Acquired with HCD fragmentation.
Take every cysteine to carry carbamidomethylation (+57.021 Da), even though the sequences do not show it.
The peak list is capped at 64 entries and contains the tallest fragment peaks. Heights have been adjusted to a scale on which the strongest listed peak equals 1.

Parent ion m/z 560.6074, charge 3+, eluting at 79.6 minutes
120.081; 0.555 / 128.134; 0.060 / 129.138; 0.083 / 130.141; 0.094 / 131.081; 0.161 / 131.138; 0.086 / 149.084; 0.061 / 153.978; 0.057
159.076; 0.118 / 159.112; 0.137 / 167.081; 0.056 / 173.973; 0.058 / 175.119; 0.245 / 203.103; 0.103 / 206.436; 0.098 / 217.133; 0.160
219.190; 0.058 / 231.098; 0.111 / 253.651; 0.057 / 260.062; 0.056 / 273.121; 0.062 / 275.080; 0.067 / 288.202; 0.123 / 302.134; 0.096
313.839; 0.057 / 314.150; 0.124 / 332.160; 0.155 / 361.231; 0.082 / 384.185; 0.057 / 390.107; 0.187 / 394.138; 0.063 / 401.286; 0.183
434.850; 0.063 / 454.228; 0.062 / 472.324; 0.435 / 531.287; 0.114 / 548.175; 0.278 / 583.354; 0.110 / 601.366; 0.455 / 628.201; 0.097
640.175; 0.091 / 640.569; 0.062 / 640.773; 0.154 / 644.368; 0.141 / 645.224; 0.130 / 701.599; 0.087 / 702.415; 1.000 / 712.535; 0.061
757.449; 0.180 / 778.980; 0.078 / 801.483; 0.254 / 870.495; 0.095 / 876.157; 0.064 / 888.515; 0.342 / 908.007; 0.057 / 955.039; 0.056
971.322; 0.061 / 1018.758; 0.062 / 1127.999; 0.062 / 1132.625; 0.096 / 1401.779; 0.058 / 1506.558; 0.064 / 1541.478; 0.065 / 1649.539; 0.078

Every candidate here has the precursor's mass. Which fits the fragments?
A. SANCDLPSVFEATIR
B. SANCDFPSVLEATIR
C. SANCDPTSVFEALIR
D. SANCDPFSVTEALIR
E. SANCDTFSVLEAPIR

(D)
For the b and y ions, the match counts are 6 for A, 9 for B, 10 for C, 13 for D and 6 for E.

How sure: 99%
Assigned peaks:
- 702.42: y6
- 120.08: immonium F
- 601.37: y5
- 472.32: y4
- 888.52: y8
- 548.18: b5
- 801.48: y7
- 175.12: y1
- 390.11: NCD internal
- 401.29: y3
- 131.08: a2
- 332.16: PFS internal
- 645.22: b6
- 314.15: PFS-H2O internal
- 288.20: y2
- 159.08: b2
- 231.10: TE internal
- 583.35: y5-H2O
- 203.10: TE-CO internal
- 628.20: b6-NH3
- 302.13: TEA internal
- 1132.63: y10
- 275.08: NC internal
- 273.12: b3